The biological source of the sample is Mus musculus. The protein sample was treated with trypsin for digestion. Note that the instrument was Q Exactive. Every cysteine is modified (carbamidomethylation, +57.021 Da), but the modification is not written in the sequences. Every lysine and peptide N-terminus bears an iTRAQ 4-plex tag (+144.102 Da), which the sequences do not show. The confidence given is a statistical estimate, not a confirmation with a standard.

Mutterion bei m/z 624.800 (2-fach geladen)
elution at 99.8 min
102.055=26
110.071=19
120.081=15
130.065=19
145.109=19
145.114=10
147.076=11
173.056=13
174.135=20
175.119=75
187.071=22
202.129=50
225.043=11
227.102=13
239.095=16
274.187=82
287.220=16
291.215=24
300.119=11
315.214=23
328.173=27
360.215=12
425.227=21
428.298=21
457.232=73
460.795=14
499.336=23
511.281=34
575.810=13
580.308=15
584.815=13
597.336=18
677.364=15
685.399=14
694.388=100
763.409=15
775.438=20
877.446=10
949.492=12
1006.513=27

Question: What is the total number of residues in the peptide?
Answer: Length: 9 residues.

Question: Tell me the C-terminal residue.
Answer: Arginine [R].

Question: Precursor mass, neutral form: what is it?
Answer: In daltons, 1247.585, from (m/z − 1.00728) × 2.

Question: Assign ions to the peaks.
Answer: 694.388 (y6), 274.187 (y2), 175.119 (y1), 457.232 (b3-H3PO4), 202.129 (b1), 102.055 (immonium E), 174.135 (a1), 145.109 (tag ion), 597.336 (y5), 677.364 (y6-NH3), 763.409 (y7-H3PO4), 580.308 (y5-NH3), 575.810 (parent-H3PO4²⁺), 227.102 (int PE), 360.215 (a2), 949.492 (y8-H3PO4)

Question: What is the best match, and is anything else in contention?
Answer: GWS(ph)PPPEVR (99%)

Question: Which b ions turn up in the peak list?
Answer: b1.

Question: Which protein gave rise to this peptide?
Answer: Acetyl-coenzyme A synthetase, cytoplasmic (Acss2, Q9QXG4), residues 28 to 36; number of other genes with the same peptide: 2.

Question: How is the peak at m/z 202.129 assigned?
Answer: m/z 202.129 is b1: the first residue (G), charge 1+.

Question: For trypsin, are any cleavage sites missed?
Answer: No, none.